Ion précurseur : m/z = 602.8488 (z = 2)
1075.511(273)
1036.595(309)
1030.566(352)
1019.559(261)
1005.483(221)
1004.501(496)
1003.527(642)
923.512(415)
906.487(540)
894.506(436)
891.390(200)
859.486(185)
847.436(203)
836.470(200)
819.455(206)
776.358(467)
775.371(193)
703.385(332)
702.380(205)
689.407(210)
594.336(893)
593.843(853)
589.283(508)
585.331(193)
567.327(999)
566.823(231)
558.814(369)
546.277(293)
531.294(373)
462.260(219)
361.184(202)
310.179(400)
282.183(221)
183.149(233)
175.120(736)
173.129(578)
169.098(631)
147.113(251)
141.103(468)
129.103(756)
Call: APLSFSSALRR (high, 99%)
Monoisotopic mass: 1203.6724 Da | Share of listed intensity explained: 50% | Backbone bonds with an ion: 6 of 10 | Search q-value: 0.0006 | Protein's organism: Methanococcus maripaludis | Precursor neutral mass: 1203.683 Da | Stretches of unproven order: S6-R10
Explained peaks:
  141.103 a2
  169.098 b2
  175.120 y1
  282.183 b3
  462.260 y8^2
  558.814 y10-NH3^2
  567.327 y10^2
  593.843 parent-H2O^2
  594.336 parent-NH3^2
  689.407 y6
  819.455 y7-NH3
  836.470 y7
  906.487 y8-NH3
  923.512 y8
  1019.559 y9-NH3
  1030.566 b10
  1036.595 y9

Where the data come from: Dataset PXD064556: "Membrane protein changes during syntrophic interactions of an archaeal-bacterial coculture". Species listed for the study: Nitratidesulfovibrio vulgaris str. Hildenborough and Methanococcus maripaludis S2. Recorded for this sample: material: whole cells; medium: CCMA medium, anaerobic, 37 °C; time: stationary phase. The digesting enzyme was trypsin. Spectra from Orbitrap Exploris 480, fragmentation method HCD.